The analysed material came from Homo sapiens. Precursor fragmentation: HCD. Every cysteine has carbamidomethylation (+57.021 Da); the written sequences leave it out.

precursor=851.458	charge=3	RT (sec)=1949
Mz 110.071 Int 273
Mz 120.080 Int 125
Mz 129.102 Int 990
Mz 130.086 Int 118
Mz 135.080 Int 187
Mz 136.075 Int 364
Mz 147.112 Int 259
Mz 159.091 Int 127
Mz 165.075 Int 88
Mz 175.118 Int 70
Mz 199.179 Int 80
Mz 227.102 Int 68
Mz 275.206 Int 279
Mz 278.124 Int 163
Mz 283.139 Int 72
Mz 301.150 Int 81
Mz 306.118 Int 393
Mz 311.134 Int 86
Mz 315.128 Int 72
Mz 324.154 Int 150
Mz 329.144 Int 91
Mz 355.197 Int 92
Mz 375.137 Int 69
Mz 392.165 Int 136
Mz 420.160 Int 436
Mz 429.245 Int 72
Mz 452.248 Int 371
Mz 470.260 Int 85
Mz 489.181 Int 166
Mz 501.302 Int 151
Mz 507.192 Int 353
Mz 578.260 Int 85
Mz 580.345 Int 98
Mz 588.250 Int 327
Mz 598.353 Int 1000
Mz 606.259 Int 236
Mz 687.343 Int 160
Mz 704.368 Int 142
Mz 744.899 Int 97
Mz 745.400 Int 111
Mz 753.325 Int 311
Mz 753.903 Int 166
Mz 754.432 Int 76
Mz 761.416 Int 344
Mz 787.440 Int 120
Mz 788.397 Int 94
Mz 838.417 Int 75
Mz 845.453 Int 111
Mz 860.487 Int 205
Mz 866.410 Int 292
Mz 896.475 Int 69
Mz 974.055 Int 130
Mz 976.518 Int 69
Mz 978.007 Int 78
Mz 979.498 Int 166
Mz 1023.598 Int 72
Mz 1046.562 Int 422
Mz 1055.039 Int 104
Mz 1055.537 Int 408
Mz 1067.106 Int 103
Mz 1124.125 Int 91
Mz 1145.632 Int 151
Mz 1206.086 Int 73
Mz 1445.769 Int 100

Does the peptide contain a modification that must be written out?
Yes (cyclisation to pyroglutamate on the N-terminus).

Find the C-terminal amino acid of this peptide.
Lysine, K.

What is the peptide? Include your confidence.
{"[-17.0265]-QGHNSVFLIKGDKVWVYPPEKK": "99%"}

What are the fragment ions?
y5 (598.353), y1-H2O (129.102), b4 (420.160), y8 (1046.562), b3 (306.118), internal PPEK (452.248), immonium Y (136.075), b5 (507.192), y6 (761.416), b6-H2O (588.250), b7 (753.325), b8 (866.410), y2 (275.206), immonium H (110.071), y1 (147.112), b6 (606.259), y7 (860.487), b5-H2O (489.181), b14++ (753.903), b9 (979.498), a3 (278.124), y4 (501.302), y9 (1145.632), internal PPE (324.154), b13++ (704.368), a4 (392.165), y16++ (974.055), immonium W (159.091), immonium F (120.080), y13++ (787.440), y1-NH3 (130.086), parent-H2O+++ (845.453), b14-H2O++ iso1 (745.400), y18++ (1067.106), y12 (1445.769), y5-H2O (580.345), b14-H2O++ (744.899), internal PEK (355.197), y19++ (1124.125), internal NSV (301.150), b17++ (978.007), a8 (838.417), internal NSV-H2O (283.139), internal KGDK (429.245), b16++ (896.475), internal PE (227.102)

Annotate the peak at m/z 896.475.
The identity of the m/z 896.475 peak is b16++: the first 16 residues (QGHNSVFLIKGDKVWV), charge 2+.

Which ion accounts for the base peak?
You are looking at y5 at m/z 598.353, which corresponds to the last 5 residues (PPEKK), charge 1+.